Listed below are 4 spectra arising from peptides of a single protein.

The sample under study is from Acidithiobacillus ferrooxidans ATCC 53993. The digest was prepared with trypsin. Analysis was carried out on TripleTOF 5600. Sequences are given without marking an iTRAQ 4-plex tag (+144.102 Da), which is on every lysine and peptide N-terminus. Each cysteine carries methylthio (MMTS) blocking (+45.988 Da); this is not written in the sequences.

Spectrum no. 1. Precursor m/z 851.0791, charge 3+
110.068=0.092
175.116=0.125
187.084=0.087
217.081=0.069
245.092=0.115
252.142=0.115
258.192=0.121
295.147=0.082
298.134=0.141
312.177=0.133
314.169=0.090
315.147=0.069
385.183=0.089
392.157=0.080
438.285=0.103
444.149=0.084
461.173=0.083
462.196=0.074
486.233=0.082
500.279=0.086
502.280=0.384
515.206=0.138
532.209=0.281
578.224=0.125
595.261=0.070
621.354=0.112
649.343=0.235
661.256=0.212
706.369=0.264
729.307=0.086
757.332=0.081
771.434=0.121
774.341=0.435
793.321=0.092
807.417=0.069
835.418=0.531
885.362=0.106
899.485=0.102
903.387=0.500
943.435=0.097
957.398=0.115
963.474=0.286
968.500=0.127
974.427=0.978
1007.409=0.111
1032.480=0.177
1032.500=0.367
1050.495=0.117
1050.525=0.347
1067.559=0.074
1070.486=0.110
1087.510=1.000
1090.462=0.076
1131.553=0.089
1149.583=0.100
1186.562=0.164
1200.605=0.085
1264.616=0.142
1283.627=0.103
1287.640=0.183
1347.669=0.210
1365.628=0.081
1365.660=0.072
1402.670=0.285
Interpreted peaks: 1087.510 -> y9; 974.427 -> y8; 835.418 -> b6; 903.387 -> y7; 774.341 -> y6; 502.280 -> b3; 1032.500 -> b8-H2O; 963.474 -> b7; 1402.670 -> y12; 532.209 -> y4; 706.369 -> b5; 649.343 -> b4; 661.256 -> y5; 1287.640 -> y11; 1186.562 -> y10; 1264.616 -> b10; 312.177 -> y2; 175.116 -> y1; 258.192 -> b1; 1050.495 -> b8; 957.398 -> y8-NH3; 621.354 -> a4; 1070.486 -> y9-NH3; 885.362 -> y7-H2O; 438.285 -> b3-CH4SO; 1149.583 -> b9; 943.435 -> y17-NH3 2+; 314.169 -> internal-IAE; 1131.553 -> b9-H2O; 1200.605 -> b10-CH4SO; 444.149 -> y3-NH3; 461.173 -> y3; 295.147 -> y2-NH3; 1090.462 -> y19-NH3 2+; 462.196 -> internal-FGEQ; 1365.660 -> b11; 807.417 -> a6; 217.081 -> internal-DT
Proposed peptide: LPM(+15.99)FGEQSVDTVIAELEACHR
Posterior probability: 99%

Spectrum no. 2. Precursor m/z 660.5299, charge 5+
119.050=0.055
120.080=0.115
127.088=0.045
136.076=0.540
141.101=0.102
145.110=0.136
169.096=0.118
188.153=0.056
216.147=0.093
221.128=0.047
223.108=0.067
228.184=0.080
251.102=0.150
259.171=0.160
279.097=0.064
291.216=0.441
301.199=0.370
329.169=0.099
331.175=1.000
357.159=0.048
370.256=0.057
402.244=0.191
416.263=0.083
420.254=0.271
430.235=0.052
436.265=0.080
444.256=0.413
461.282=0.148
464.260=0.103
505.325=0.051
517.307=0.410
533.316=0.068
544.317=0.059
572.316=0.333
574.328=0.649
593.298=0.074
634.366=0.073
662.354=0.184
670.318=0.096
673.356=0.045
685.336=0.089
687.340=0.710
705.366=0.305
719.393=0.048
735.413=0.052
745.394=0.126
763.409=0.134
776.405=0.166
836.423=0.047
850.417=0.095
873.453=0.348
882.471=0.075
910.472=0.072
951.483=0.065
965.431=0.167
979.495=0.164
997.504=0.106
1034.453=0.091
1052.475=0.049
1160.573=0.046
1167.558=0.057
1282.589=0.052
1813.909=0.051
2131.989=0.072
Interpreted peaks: 331.175 -> b2; 687.340 -> b5; 574.328 -> y4; 136.076 -> imm. Y; 291.216 -> y1; 444.256 -> b3; 517.307 -> y3; 873.453 -> y7; 572.316 -> b4; 705.366 -> y5; 420.254 -> y2; 402.244 -> y2-H2O; 965.431 -> b7; 776.405 -> y6; 251.102 -> internal-SY; 145.110 -> tag ion; 763.409 -> internal-PKYET; 169.096 -> internal-PA; 120.080 -> imm. F; 141.101 -> internal-PA-CO; 670.318 -> b5-NH3; 850.417 -> b6; 216.147 -> b1; 1034.453 -> b8-H2O; 416.263 -> a3; 436.265 -> internal-KY; 634.366 -> internal-TPKY; 910.472 -> internal-PKYETF; 2131.989 -> b16-H2O; 533.316 -> internal-PKY; 223.108 -> internal-SY-CO; 279.097 -> internal-DY; 544.317 -> a4; 370.256 -> internal-PK; 188.153 -> a1; 1052.475 -> b8; 357.159 -> internal-PAMG
Proposed peptide: ADIQDYDSTPKYETFSYLPAMGPEK
Posterior probability: 99%

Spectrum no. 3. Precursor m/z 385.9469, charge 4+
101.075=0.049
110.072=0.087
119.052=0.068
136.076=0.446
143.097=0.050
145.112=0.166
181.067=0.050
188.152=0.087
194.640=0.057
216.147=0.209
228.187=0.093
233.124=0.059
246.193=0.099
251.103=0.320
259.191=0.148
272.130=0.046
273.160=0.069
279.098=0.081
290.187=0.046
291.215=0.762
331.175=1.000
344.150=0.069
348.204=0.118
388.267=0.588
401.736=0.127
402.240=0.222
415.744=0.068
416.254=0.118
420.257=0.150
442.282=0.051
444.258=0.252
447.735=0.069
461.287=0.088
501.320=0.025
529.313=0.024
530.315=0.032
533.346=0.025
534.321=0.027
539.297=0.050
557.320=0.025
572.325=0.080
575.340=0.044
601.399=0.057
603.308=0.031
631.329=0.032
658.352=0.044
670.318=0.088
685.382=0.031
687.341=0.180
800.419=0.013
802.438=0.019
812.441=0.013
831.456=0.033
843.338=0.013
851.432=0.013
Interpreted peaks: 331.175 -> b2; 291.215 -> y1; 388.267 -> y2; 136.076 -> imm. Y; 251.103 -> internal-DY-CO; 444.258 -> b3; 216.147 -> b1; 687.341 -> b5; 670.318 -> b5-NH3; 188.152 -> a1; 279.098 -> internal-DY; 572.325 -> b4; 194.640 -> y2 2+
Proposed peptide: ADIQDYDSTPK
Posterior probability: 99%

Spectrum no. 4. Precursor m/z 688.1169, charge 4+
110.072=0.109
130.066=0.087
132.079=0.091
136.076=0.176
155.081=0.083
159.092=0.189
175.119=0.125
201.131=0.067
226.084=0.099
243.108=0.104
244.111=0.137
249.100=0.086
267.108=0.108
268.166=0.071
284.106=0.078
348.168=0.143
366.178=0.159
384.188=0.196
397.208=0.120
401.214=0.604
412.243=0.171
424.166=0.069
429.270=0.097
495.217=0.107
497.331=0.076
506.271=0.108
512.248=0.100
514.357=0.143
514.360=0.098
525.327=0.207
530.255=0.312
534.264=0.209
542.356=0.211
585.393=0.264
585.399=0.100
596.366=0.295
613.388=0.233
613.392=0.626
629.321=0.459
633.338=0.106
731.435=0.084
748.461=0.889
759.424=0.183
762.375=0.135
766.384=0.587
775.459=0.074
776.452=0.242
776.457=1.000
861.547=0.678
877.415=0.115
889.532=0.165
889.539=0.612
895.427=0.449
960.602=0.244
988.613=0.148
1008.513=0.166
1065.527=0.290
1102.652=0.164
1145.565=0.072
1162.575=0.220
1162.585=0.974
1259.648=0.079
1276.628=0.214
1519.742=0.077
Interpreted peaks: 1162.585 -> y10; 748.461 -> a5; 861.547 -> a6; 613.392 -> b4; 889.539 -> b6; 401.214 -> y3; 766.384 -> y6; 629.321 -> y5; 895.427 -> y7; 530.255 -> y4; 596.366 -> b4-NH3; 1065.527 -> y9; 585.393 -> a4; 776.452 -> b5; 1276.628 -> y11; 542.356 -> b3; 534.264 -> internal-PGIEH; 525.327 -> b3-NH3; 384.188 -> y3-NH3; 159.092 -> imm. W; 759.424 -> b5-NH3; 136.076 -> imm. Y; 412.243 -> b2-NH3; 1008.513 -> y8; 1102.652 -> b8; 366.178 -> internal-EHV; 988.613 -> b7; 348.168 -> internal-EHV-H2O; 514.357 -> a3; 175.119 -> y1; 397.208 -> internal-PGIE; 877.415 -> y7-H2O; 110.072 -> imm. H; 267.108 -> internal-EH; 495.217 -> internal-EHVE; 633.338 -> internal-PGIEHV; 243.108 -> internal-NQ; 512.248 -> y4-H2O; 429.270 -> b2; 249.100 -> internal-EH-H2O; 155.081 -> internal-PG; 1519.742 -> y13; 1145.565 -> y10-NH3; 268.166 -> internal-PGI
Proposed peptide: RQIAYLVNQGWNPGIEHVEPER
Posterior probability: 99%

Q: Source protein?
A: Ribulose bisphosphate carboxylase small subunit (cbbS-2, B7JB29).

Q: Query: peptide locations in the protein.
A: ADIQDYDSTPK (2-12), ADIQDYDSTPKYETFSYLPAMGPEK (2-26), RQIAYLVNQGWNPGIEHVEPER (29-50), LPMFGEQSVDTVIAELEACHR (61-81).

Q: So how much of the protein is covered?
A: 68 of the 110 residues, or 62%.